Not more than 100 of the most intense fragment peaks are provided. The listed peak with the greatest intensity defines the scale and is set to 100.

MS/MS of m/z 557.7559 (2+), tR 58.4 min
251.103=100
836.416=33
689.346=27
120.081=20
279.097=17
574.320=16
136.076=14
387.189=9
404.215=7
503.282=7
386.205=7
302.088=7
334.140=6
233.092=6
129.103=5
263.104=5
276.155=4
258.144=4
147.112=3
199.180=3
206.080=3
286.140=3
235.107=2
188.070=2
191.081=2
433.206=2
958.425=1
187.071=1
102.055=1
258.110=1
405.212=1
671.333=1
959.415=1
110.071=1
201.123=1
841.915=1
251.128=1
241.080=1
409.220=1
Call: DYFDAVQEK - 99%
Modifications: none; Precursor mass error: -0.5 ppm; Cleavages seen: 7 of 8; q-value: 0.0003; Observed mass: 1113.497 Da; Stretches of unproven order: D1-Y2
Assigned peaks: E immonium at 102.055; F immonium at 120.081; y_1-H2O at 129.103; Y immonium at 136.076; y_1 at 147.112; int(DA) at 187.071; int(FD-CO) at 235.107; a_2 at 251.103; int(QE) at 258.110; y_2-H2O at 258.144; int(FD) at 263.104; y_2 at 276.155; b_2 at 279.097; int(DAV) at 286.140; int(FDA) at 334.140; y_3-H2O at 386.205; y_3-NH3 at 387.189; y_3 at 404.215; int(FDAV) at 433.206; y_4 at 503.282; y_5 at 574.320; y_6-H2O at 671.333; y_6 at 689.346; y_7 at 836.416

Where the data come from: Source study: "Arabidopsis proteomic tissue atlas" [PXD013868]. The sample derives from Arabidopsis thaliana. The proteins had been digested by trypsin. The fragmentation method was HCD, and the measurements were made on Q Exactive HF.